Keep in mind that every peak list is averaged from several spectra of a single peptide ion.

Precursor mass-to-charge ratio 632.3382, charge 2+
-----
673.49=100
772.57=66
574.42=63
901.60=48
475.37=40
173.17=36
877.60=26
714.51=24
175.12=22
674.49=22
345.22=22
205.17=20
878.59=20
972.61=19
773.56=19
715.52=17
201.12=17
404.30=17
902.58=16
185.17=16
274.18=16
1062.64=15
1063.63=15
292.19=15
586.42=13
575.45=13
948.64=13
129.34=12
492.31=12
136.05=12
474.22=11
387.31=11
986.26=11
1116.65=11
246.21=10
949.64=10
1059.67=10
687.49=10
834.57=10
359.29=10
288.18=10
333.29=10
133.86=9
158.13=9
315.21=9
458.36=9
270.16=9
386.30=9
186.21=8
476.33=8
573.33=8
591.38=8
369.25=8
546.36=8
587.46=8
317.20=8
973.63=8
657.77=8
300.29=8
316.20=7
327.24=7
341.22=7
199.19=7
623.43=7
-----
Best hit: FGSAEVVVAASAR, 99%
Modifications: none; Formula: C55H90N16O18; Intensity explained: 61%; Residues whose order the peaks leave open: none
Ion assignments: 158.13 [y1-NH3], 175.12 [y1], 205.17 [b2], 246.21 [y2], 274.18 [b3-H2O], 292.19 [b3], 315.21 [y3-H2O], 333.29 [y3], 345.22 [b4-H2O], 386.30 [y4-H2O], 404.30 [y4], 474.22 [b5-H2O], 475.37 [y5], 476.33 [y5 isotope], 492.31 [b5], 573.33 [b6-H2O], 574.42 [y6], 575.45 [y6 isotope], 591.38 [b6], 623.43 [p-H2O++], 673.49 [y7], 674.49 [y7 isotope], 772.57 [y8], 773.56 [y8 isotope], 901.60 [y9], 902.58 [y9 isotope], 972.61 [y10], 973.63 [y10 isotope], 1059.67 [y11], 1116.65 [y12]

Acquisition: The specimen is from Zea mays. Fragmentation was carried out by HCD. Low-resolution MS/MS; allow 0.5 m/z on fragment masses.